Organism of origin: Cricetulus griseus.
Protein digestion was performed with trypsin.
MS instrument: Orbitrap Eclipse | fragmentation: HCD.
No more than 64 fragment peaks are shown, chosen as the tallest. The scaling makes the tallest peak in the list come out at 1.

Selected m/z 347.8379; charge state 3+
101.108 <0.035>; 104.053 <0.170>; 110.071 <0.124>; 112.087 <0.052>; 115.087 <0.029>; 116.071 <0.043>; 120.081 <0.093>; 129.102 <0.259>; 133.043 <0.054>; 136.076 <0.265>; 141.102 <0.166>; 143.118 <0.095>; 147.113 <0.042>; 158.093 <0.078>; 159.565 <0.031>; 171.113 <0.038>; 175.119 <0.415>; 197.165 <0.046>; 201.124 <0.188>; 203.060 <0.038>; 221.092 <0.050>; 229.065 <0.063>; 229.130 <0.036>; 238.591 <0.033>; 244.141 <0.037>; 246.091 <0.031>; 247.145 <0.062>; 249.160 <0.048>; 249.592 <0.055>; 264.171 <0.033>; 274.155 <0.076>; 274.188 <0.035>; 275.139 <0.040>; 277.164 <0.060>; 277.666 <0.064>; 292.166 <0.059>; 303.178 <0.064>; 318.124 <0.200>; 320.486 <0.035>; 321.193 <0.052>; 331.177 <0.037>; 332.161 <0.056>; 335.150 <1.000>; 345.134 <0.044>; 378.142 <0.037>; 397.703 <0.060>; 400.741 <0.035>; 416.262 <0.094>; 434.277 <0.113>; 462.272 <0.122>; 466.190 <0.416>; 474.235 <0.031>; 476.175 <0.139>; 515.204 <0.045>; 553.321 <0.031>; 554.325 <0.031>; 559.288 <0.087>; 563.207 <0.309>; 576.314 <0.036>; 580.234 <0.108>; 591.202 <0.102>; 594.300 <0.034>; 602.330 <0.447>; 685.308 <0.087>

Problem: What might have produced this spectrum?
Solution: KYGLNMC[Carbamidomethyl]R - 99%

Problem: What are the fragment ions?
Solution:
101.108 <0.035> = a1; 104.053 <0.170> = imm(M); 110.071 <0.124> = ?; 112.087 <0.052> = imm(R-17); 115.087 <0.029> = ?; 116.071 <0.043> = ?; 120.081 <0.093> = ?; 129.102 <0.259> = ?; 133.043 <0.054> = imm(C(cam)); 136.076 <0.265> = imm(Y); 141.102 <0.166> = ?; 143.118 <0.095> = internal-GL-28; 147.113 <0.042> = ?; 158.093 <0.078> = y1-17; 159.565 <0.031> = y2-17(2+); 171.113 <0.038> = internal-GL; 175.119 <0.415> = y1; 197.165 <0.046> = ?; 201.124 <0.188> = ?; 203.060 <0.038> = ?; 221.092 <0.050> = internal-YG; 229.065 <0.063> = ?; 229.130 <0.036> = ?; 238.591 <0.033> = ?; 244.141 <0.037> = ?; 246.091 <0.031> = internal-NM; 247.145 <0.062> = ?; 249.160 <0.048> = ?; 249.592 <0.055> = ?; 264.171 <0.033> = a2; 274.155 <0.076> = b2-18; 274.188 <0.035> = ?; 275.139 <0.040> = b2-17; 277.164 <0.060> = ?; 277.666 <0.064> = ?; 292.166 <0.059> = b2; 303.178 <0.064> = ?; 318.124 <0.200> = y2-17; 320.486 <0.035> = ?; 321.193 <0.052> = a3; 331.177 <0.037> = b3-18; 332.161 <0.056> = b3-17; 335.150 <1.000> = y2; 345.134 <0.044> = ?; 378.142 <0.037> = ?; 397.703 <0.060> = ?; 400.741 <0.035> = ?; 416.262 <0.094> = ?; 434.277 <0.113> = a4; 462.272 <0.122> = b4; 466.190 <0.416> = y3; 474.235 <0.031> = ?; 476.175 <0.139> = ?; 515.204 <0.045> = ?; 553.321 <0.031> = ?; 554.325 <0.031> = ?; 559.288 <0.087> = b5-17; 563.207 <0.309> = y4-17; 576.314 <0.036> = b5; 580.234 <0.108> = y4; 591.202 <0.102> = ?; 594.300 <0.034> = ?; 602.330 <0.447> = ?; 685.308 <0.087> = ?

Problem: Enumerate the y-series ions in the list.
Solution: y1, y2, y3 and y4.